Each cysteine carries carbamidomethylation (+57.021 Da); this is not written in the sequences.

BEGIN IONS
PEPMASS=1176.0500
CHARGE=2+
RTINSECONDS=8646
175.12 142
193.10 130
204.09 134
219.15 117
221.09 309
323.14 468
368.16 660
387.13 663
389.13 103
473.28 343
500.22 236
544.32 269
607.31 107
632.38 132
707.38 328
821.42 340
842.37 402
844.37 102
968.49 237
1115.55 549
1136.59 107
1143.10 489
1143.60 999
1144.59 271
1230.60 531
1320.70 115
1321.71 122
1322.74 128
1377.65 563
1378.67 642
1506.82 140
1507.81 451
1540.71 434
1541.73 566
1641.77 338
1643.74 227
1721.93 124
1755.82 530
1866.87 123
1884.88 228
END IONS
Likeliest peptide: GYFVQNTYFDFFNYAGLQR as its M+1 isotope [fairly confident]
PTMs: none; Calculated mass: 2349.0855 Da; Intensity explained: 50%; Protein match: Beta-glucuronidase (GUSB, P08236); Species: Homo sapiens; Measured neutral mass: 2350.085 Da (M+1 peak); Residues whose order the peaks leave open: G1-Y2, V4-Q5, G16-Q18
Peak labels:
175.12  y1
473.28  y4
544.32  y5
707.38  y6
821.42  y7
968.49  y8
1115.55  y9
1230.60  y10
1377.65  y11
1540.71  y12
1641.77  y13
1755.82  y14
221.09  b2
368.16  b3
1643.74  b13
193.10  a2
1541.73  y12+i

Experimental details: In terms of species, the sample is from Homo sapiens. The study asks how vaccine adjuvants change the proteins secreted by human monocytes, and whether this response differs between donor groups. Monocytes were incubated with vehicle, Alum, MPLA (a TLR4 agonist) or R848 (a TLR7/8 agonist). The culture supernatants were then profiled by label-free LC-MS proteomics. The sample: material: monocyte culture supernatant (secretome); method: SDS-PAGE in-gel digest, nanoLC-MS/MS Q Exactive HCD, label-free. Enzyme: trypsin. Peptide fragmentation: HCD.